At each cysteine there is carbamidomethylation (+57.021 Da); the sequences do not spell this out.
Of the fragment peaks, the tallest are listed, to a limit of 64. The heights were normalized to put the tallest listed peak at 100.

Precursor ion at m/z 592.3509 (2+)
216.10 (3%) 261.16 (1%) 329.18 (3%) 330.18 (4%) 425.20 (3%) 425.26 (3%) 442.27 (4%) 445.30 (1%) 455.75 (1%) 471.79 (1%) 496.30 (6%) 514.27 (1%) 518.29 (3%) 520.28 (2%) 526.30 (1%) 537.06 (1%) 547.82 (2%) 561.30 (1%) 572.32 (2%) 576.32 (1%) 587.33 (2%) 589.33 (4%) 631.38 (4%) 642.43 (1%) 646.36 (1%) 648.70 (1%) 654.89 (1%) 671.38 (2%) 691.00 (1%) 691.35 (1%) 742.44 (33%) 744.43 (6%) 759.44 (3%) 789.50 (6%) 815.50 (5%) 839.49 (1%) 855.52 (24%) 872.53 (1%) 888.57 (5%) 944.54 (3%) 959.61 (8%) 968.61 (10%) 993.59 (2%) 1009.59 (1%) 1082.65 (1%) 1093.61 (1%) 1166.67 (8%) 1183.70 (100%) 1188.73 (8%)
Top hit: TNIIFVAIHR 99%
Molecular formula: C55H90N16O13 | Calculated monoisotopic mass: 1182.6873 Da | Precursor mass error: -0.1 ppm | Explained intensity: 67% | Bonds covered: 8 of 9 | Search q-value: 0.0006 | Source protein: Metalloreductase STEAP2 (Steap2, Q8BWB6) | Protein's organism: Mus musculus | Neutral mass: 1182.687 Da | Order taken from the database: F5-V6
Assignments: 1183.70 precursor, 742.44 y6, 855.52 y7, 968.61 y8, 496.30 y4, 442.27 b4, 329.18 b3, 216.10 b2, 425.26 y3, 759.44 b7, 671.38 b6-NH3, 1082.65 y9, 1009.59 b9, 872.53 b8

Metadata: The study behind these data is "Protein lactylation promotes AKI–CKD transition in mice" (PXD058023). The sample under study is from Mus musculus. Experimental condition: material: kidney. Proteolysis: trypsin. MS used: timsTOF Pro. Where isotope peaks gave a fragment's charge, it was converted to its singly charged m/z.